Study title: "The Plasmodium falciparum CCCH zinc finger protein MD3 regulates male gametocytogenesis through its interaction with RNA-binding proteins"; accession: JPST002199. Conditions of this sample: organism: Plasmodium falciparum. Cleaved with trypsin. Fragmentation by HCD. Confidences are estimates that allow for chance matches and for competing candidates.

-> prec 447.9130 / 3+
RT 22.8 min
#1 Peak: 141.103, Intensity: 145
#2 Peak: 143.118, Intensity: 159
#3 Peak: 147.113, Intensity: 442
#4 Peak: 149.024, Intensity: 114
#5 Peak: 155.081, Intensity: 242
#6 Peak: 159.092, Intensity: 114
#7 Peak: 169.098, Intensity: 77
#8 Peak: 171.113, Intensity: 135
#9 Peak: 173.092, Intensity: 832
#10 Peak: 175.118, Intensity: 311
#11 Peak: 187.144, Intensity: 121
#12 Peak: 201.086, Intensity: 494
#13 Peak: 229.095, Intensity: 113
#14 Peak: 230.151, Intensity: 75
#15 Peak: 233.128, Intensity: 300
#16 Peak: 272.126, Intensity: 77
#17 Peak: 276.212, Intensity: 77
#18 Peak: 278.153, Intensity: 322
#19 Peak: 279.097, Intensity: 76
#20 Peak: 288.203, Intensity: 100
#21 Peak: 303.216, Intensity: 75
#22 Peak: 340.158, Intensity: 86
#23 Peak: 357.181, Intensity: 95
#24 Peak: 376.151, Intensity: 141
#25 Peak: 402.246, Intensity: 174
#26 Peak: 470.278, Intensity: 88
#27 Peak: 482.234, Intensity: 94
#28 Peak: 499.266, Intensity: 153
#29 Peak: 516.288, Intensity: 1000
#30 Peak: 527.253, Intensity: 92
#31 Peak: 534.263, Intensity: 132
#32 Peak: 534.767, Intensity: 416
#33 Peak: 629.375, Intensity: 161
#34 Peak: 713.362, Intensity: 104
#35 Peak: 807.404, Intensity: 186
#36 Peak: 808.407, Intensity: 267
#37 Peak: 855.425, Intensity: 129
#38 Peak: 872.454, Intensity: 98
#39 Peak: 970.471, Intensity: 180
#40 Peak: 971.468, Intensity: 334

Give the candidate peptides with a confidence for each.
NNKLNELNNLR (prob. 99%)

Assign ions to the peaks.
175.118: y(1), 288.203: y(2), 402.246: y(3), 516.288: y(4), 629.375: y(5), 872.454: y(7), 229.095: b(2), 357.181: b(3), 470.278: b(4), 713.362: b(6), 499.266: y(4)-NH3, 855.425: y(7)-NH3, 340.158: b(3)-NH3

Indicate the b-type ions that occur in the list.
b2, b3, b4 and b6.